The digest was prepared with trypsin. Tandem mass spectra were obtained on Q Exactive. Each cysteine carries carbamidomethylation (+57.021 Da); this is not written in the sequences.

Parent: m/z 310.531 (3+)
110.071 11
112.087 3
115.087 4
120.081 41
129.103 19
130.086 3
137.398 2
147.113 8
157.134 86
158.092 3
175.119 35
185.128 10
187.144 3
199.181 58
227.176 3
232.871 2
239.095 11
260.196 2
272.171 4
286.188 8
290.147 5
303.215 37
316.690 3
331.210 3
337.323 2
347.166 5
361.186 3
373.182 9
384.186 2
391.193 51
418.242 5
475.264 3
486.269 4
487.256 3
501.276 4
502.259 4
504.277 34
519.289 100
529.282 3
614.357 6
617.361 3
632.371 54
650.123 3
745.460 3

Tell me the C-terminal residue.
The residue is lysine (K).

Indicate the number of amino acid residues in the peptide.
Its length is 8 residues.

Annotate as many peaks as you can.
y1	147.11
y2	303.22
y3	418.24
y4	519.29
y5	632.37
y5^2	316.69
y6	745.46
b2	185.13
y1-H2O	129.10
y1-NH3	130.09
y2-NH3	286.19
y4-H2O	501.28
y4-NH3	502.26
y5-H2O	614.36
a2	157.13
int(IL-CO)	199.18
int(IL)	227.18
int(TDR)	373.18
int(LTDR)	486.27
imm. R-NH3	112.09

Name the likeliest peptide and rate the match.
{"AILLTDRK": "99%"}

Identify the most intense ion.
m/z 519.289 is identified as y4, representing the last 4 residues (TDRK), charge 1+.

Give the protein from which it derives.
Electron transfer flavoprotein subunit beta (etfB, A0A0B7GYW9, Treponema phagedenis), residues 81 to 88.

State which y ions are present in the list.
y1, y2, y3, y4, y5 and y6.

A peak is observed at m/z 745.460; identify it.
The identity of the m/z 745.460 peak is y6: the last 6 residues (LLTDRK), charge 1+.